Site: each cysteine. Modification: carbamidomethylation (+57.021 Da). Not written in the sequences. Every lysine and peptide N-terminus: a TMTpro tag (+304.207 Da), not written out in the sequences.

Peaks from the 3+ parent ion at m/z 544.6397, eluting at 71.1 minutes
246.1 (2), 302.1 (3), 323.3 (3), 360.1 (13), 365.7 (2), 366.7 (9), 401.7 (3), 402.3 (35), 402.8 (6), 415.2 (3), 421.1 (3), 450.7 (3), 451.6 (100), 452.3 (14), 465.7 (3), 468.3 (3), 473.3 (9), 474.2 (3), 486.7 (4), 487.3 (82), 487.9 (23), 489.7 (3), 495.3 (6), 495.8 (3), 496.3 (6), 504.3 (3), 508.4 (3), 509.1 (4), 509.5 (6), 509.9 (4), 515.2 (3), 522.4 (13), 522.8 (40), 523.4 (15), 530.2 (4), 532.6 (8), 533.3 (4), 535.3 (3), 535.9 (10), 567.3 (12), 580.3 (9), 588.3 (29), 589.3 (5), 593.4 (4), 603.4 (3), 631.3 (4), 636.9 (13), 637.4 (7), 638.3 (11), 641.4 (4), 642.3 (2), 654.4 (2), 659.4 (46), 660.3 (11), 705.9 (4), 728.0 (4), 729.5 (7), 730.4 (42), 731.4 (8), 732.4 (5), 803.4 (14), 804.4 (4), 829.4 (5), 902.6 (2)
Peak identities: 246.1 (y2+ +AR), 360.1 (y3+ +N), 473.3 (y4+ +L), 588.3 (y5+ +D), 659.4 (y6+ +A), 730.4 (y7+ +A), 365.7 (y7++), 829.4 (y8+ +V), 415.2 (y8++), 450.7 (y9++ +A), 515.2 (y10++ +E), 504.3 (b2+ +QA), 603.4 (b3+ +V), 366.7 (b4++ +E), 803.4 (b5+ +A), 402.3 (b5++), 902.6 (b6+ +V), 451.6 (b6++), 487.3 (b7++ +A), 522.8 (b8++ +A), 580.3 (b9++ +D), 636.9 (b10++ +L), 474.2 (y4+ iso1), 589.3 (y5+ iso1), 660.3 (y6+ iso1), 731.4 (y7+ iso1), 804.4 (b5+ iso1)
Shortlist:
* QAVEAVAADLNAR | 99%
Modified residues: only the fixed ones
Formula: C63[13C]7H119N19[15N]2O23
Error: +0.6 ppm
Matched intensity: 69%
Bond coverage: 10 of 12
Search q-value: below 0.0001
From protein: Phosphoenolpyruvate-protein phosphotransferase (KY5_1120, A0A291Q3P3)
Protein positions: 48-60
Taxon: Streptomyces formicae
Order not fixed by the main ion series: Q1-A2, A12-R13

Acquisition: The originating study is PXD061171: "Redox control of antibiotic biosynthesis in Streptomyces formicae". Sampled organism(s): Streptomyces formicae. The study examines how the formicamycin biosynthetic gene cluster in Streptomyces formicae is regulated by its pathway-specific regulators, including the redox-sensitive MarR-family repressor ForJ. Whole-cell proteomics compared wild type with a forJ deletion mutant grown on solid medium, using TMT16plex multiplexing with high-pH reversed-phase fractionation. Sample details: material: whole-cell biomass; medium: SFM agar; time: 5 days growth. Digestion was done with trypsin. Mass spectrometer: Orbitrap Eclipse. Fragmentation method: CID. Fragments were measured at unit resolution, so match them within 0.5 m/z.